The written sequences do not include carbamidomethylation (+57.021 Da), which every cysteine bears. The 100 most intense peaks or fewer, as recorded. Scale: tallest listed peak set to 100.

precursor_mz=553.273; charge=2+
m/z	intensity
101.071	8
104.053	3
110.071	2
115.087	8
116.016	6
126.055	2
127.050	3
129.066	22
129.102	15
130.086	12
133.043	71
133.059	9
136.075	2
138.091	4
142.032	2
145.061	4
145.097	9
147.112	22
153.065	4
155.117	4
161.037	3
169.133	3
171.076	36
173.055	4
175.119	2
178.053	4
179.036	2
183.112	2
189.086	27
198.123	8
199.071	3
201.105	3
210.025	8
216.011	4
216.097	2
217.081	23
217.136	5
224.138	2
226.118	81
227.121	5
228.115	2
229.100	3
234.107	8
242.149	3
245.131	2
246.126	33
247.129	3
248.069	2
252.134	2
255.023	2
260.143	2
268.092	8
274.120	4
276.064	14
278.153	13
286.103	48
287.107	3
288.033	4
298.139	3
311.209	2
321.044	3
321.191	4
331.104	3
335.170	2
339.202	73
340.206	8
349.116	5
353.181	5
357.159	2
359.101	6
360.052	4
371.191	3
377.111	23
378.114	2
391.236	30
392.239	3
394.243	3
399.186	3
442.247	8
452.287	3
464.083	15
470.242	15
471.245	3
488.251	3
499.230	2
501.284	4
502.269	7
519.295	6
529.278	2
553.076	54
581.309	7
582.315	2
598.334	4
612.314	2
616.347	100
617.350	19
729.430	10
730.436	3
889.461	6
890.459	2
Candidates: {"TDCIPQLMK": "99%"}
Mods: only the fixed ones; Chemical formula: C46H80N12O15S2; Intensity explained: 50%; Observed mass: 1104.531 Da; Specificity: one end was not made by the enzyme; Order not fixed by the main ion series: T1-D2
Matched peaks:
147.112,y1
278.153,y2
391.236,y3
519.295,y4
616.347,y5
729.430,y6
889.461,y7
217.081,b2
377.111,b3
129.102,y1-H2O
130.086,y1-NH3
260.143,y2-H2O
501.284,y4-H2O
502.269,y4-NH3
199.071,b2-H2O
359.101,b3-H2O
189.086,a2
349.116,a3
339.202,internal IPQ
452.287,internal IPQL
470.242,internal PQLM
499.230,internal CIPQ
101.071,Q immonium
104.053,M immonium
133.043,C(cam) immonium
340.206,internal IPQ 13C
378.114,b3 13C
392.239,y3 13C
471.245,internal PQLM 13C
617.350,y5 13C
730.436,y6 13C
890.459,y7 13C

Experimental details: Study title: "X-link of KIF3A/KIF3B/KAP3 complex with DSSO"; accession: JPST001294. Organism(s): Mus musculus. Cross-linking mass spectrometry of the mouse kinesin-2 complex KIF3A/KIF3B/KAP3 using the cleavable cross-linker DSSO to map cross-link sites and inform the complex architecture. A single run is available. Experimental condition: material: purified KIF3A/KIF3B/KAP3 protein complex; treatment: cross-linked with DSSO. The proteins underwent trypsin digestion. Measured on Q Exactive (HCD).